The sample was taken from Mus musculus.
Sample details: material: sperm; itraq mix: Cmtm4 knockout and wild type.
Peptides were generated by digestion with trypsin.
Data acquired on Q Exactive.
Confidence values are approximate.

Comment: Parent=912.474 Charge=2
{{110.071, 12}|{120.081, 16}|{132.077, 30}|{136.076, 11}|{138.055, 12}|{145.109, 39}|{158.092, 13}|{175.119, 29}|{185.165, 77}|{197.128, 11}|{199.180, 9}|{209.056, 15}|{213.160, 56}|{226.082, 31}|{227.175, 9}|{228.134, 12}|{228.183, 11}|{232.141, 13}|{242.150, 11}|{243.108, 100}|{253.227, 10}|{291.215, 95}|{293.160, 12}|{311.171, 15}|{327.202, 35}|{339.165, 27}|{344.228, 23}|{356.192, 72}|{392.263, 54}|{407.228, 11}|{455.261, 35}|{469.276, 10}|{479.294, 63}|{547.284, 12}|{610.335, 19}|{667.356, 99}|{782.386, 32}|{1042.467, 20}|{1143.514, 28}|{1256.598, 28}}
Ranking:
* VINQILTEMDGMSTK(itraq4) (0.99)
PTMs: an iTRAQ 4-plex tag on K15; Chemical formula: C74[13C]3H134N19[15N]O26S2; Monoisotopic mass: 1822.9291 Da; Explained intensity: 74%; Cleavages seen: 12 of 14; Protein: Transitional endoplasmic reticulum ATPase (Vcp, Q01853)
Identified fragments:
145.109,cleaved tag
185.165,a2
199.180,internal IL-CO
213.160,b2
227.175,internal IL
228.134,internal IN
242.150,internal QI
243.108,internal NQ
291.215,y1
327.202,b3
356.192,internal INQ
392.263,y2
455.261,b4
469.276,internal INQI
479.294,y3
610.335,y4
667.356,y5
782.386,y6
1042.467,y8
1143.514,y9
1256.598,y10